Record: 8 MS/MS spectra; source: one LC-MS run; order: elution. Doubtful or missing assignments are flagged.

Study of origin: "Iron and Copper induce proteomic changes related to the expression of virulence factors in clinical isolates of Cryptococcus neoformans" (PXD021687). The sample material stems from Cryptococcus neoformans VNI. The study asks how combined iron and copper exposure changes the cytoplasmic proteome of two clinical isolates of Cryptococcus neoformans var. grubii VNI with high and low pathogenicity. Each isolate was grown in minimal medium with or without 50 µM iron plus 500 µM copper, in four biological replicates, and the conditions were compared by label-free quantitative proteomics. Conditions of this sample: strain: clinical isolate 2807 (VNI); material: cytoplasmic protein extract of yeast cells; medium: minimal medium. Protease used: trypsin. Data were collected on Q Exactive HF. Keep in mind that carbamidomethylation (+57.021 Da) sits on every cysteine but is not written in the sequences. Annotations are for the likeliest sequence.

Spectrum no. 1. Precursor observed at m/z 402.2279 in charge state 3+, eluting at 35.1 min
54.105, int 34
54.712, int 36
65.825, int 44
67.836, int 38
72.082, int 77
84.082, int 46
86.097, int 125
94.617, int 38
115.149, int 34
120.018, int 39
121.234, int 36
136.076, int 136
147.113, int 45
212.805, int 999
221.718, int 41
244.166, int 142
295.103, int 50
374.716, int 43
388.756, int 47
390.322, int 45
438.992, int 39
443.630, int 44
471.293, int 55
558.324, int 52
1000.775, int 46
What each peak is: 147.113 = y(1)+ +K, 244.166 = y(2)+ +P, 471.293 = y(4)+ +NL, 558.324 = y(5)+ +S, 84.082 = imm(K-NH3), 86.097 = imm(L/I), 136.076 = imm(Y)
Candidates, best first:
  QKLNYSNLPK, 90%
PTMs: none
Taxon: Cryptococcus neoformans
Residues the ladder does not order: Q1-Y5, N7-L8

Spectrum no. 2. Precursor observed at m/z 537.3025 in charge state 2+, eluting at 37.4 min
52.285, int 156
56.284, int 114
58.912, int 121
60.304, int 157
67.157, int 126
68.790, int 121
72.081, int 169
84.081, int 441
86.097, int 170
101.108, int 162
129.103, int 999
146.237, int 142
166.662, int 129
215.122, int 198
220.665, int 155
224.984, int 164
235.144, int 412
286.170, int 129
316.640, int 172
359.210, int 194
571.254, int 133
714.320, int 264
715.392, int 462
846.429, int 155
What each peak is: 715.392 = y(6)+, 846.429 = y(7)+ +M, 359.210 = b(3)+ +KVM, 101.108 = a(1)+, 72.081 = imm(V), 84.081 = imm(K-NH3), 86.097 = imm(L/I)
Candidates, best first:
  KVMPAVICR, 90%
PTMs: only the fixed ones
Taxon: Cryptococcus neoformans
Residues the ladder does not order: K1-V2, P4-R9

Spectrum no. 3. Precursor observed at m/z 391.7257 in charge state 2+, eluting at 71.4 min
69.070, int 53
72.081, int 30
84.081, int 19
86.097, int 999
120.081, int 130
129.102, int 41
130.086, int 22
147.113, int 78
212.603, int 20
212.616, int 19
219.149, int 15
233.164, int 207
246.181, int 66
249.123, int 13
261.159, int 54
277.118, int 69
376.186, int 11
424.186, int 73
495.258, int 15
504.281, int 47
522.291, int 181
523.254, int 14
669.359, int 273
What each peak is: no assignments
Candidates, best first: unidentified

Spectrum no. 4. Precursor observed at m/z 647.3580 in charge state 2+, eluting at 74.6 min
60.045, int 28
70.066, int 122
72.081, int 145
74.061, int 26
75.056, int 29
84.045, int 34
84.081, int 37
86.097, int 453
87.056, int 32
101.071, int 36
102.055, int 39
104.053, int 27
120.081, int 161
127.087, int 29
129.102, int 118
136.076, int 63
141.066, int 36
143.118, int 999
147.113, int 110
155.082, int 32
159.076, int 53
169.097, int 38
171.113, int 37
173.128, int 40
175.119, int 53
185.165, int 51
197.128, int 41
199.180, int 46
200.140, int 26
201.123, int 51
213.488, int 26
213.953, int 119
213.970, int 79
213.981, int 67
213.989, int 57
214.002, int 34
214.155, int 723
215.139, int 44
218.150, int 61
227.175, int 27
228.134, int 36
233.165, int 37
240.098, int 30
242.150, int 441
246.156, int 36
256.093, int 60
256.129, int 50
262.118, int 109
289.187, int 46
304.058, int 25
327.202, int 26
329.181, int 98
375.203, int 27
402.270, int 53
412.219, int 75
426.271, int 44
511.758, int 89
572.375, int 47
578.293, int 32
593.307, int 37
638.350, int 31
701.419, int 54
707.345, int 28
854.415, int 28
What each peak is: no assignments
Candidates, best first: not identified

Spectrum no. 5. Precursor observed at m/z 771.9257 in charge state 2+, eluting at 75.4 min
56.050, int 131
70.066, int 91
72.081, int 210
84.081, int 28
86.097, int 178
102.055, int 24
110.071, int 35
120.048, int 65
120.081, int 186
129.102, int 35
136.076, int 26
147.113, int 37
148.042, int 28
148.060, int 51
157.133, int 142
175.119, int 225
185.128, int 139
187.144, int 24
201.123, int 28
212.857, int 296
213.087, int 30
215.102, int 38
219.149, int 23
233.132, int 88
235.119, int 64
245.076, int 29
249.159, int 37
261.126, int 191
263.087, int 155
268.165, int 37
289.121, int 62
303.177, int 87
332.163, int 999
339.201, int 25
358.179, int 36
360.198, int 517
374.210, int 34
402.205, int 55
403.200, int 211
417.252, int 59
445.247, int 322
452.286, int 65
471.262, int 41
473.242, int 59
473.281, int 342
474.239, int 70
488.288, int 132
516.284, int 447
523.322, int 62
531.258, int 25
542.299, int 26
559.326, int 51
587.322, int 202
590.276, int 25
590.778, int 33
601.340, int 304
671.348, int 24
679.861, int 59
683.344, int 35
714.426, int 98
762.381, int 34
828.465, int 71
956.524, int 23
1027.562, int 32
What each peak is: 175.119 = y(1)+ +R, 303.177 = y(2)+ +Q, 360.198 = y(3)+ +G, 473.281 = y(4)+ +L, 601.340 = y(5)+ +Q, 714.426 = y(6)+ +I, 828.465 = y(7)+ +N, 956.524 = y(8)+ +Q, 1027.562 = y(9)+ +A, 679.861 = y(12)++ +M[Oxidation]LA, 185.128 = b(2)+ +AI, 332.163 = b(3)+ +M[Oxidation], 445.247 = b(4)+ +L, 516.284 = b(5)+ +A, 587.322 = b(6)+ +A, 671.348 = y(12)-NH3++, 268.165 = b(3)-CH4SO+, 452.286 = b(5)-CH4SO+, 523.322 = b(6)-CH4SO+, 157.133 = a(2)+, 417.252 = a(4)+, 488.288 = a(5)+, 559.326 = a(6)+, 233.132 = internal IM[Oxidation]-CO, 261.126 = internal IM[Oxidation], 374.210 = internal IM[Oxidation]L, 403.200 = internal M[Oxidation]LAA, 86.097 = imm(L/I)
Candidates, best first:
  AIM[Oxidation]LAAQNIQLGQR, 99%
PTMs: oxidation on M3
Taxon: Cryptococcus neoformans
Residues the ladder does not order: A1-I2

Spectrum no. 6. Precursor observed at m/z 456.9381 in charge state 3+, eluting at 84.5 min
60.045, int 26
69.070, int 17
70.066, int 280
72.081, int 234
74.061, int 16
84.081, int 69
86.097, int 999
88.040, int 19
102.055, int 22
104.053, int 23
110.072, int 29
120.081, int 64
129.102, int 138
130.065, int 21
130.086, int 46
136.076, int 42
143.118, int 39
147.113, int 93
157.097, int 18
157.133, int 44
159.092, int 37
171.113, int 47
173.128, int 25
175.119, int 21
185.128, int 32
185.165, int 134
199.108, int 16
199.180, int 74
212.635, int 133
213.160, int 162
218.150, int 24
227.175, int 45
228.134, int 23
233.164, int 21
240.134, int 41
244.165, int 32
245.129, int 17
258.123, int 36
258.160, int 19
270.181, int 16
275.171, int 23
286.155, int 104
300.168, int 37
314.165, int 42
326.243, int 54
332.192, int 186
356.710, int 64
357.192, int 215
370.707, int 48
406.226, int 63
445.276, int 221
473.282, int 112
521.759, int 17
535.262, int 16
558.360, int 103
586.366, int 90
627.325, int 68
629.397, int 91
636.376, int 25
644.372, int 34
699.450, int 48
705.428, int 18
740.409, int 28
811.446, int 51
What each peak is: no assignments
Candidates, best first: unassigned

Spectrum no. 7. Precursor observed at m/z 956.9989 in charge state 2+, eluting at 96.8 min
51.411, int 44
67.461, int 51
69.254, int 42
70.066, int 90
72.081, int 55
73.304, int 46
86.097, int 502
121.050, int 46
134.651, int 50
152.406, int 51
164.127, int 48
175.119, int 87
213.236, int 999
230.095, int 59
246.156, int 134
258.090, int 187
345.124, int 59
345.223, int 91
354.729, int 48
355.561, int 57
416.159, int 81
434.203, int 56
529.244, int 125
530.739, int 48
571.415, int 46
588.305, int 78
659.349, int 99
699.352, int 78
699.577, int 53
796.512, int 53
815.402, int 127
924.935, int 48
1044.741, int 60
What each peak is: 175.119 = y(1)+ +R, 246.156 = y(2)+ +A, 345.223 = y(3)+ +V, 588.305 = y(5)+ +NE, 659.349 = y(6)+ +A, 815.402 = y(16)++, 699.352 = b(7)+, 345.124 = internal PCS, 416.159 = internal PCSA, 529.244 = internal PCSAL, 70.066 = imm(P), 72.081 = imm(V), 86.097 = imm(L/I)
Candidates, best first:
  LGIPCSALSGANIANEVAR, 90%
PTMs: only the fixed ones
Taxon: Cryptococcus neoformans
Residues the ladder does not order: L1-I3, P4-A7, L8-I13, N15-E16

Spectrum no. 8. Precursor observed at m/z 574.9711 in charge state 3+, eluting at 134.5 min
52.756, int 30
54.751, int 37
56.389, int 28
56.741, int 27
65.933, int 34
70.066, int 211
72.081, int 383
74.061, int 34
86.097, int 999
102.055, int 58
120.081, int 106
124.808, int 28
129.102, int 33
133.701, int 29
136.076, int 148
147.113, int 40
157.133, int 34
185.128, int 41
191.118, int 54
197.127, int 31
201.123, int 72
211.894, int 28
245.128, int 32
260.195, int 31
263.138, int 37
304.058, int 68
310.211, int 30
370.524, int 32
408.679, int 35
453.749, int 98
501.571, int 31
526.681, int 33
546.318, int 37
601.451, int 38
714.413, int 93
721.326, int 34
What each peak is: no assignments
Candidates, best first: none found